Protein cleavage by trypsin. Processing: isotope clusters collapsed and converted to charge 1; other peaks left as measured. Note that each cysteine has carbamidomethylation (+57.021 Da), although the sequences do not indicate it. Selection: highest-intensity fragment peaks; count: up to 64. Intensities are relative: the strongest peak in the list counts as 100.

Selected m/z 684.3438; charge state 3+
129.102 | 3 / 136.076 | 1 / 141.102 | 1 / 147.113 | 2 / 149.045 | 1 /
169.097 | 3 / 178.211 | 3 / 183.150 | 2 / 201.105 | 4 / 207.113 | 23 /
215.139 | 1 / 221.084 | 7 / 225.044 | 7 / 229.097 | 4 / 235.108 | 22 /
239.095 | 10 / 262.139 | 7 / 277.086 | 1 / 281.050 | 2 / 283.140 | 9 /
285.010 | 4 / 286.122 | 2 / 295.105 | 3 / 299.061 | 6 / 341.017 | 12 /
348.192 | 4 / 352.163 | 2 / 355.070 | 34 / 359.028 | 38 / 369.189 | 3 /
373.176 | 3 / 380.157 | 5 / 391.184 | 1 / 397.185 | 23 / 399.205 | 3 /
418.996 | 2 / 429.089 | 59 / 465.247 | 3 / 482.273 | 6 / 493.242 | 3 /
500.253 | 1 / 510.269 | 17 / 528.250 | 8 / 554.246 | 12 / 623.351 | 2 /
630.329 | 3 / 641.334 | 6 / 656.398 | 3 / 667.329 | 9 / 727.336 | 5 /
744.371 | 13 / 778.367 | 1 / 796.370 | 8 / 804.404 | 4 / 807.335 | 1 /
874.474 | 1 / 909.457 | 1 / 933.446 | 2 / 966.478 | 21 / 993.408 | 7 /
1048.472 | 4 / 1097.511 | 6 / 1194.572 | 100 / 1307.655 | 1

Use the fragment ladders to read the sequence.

Neutral mass 2050.010 Da (precursor m/z 684.3438, 3+).

y series, read from the C-terminus, starting from water plus a proton (19.018):
y1 147.113: +128.095 = K
y2 262.139: +115.026 = D
y3 391.184: +129.045 = E
y4 554.246: +163.062 = Y
y5 667.329: +113.083 = L/I
y6 796.370: +129.041 = E
y7 909.457: +113.087 = L/I
y8 966.478: +57.021 = G
y9 1097.511: +131.033 = M
y10 1194.572: +97.061 = P
y11 1307.655: +113.083 = L/I
MH+ - last y ion: 743.36 = an open gap

With a proton (1.007) as the starting point, the b ladder from the N-terminus reads:
b2 235.108: +234.101 = tentatively A + Y, or F + S, or H + P, order unknown
b3 348.192: +113.084 = L/I
b? 630.329: +282.137 = an open gap
b? 744.371: +114.042 = N

Together the steps give (234.101 Da)L(282.137 Da)NLPMGLELYEDK, with each open stretch written as its mass. L stands for leucine or isoleucine, which have the same mass.

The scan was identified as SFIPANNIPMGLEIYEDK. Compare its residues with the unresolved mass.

234.101 = SF (calculated 234.100)
282.137 = PAN (calculated 282.133)
Total: 2050.008 Da calculated, 2050.010 Da from the precursor.

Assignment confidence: confident, 99%
Fragment annotation: 147.11 is y1 +K, 262.14 is y2 +D, 391.18 is y3 +E, 554.25 is y4 +Y, 667.33 is y5 +I, 796.37 is y6 +E, 909.46 is y7 +L, 966.48 is y8 +G, 1097.51 is y9 +M, 1194.57 is y10 +P, 1307.66 is y11 +I, 235.11 is b2 +SF, 348.19 is b3 +I, 630.33 is b6 +PAN, 744.37 is b7 +N, 129.10 is y1-H2O, 373.18 is y3-H2O, 778.37 is y6-H2O, 727.34 is b7-NH3, 207.11 is a2, 141.10 is int. PA-CO, 169.10 is int. PA, 283.14 is int. PAN, 286.12 is int. PMG, 397.19 is int. PANN, 399.21 is int. IPMG, 510.27 is int. PANNI, 528.25 is int. PMGLE, 641.33 is int. PMGLEI, 136.08 is imm Y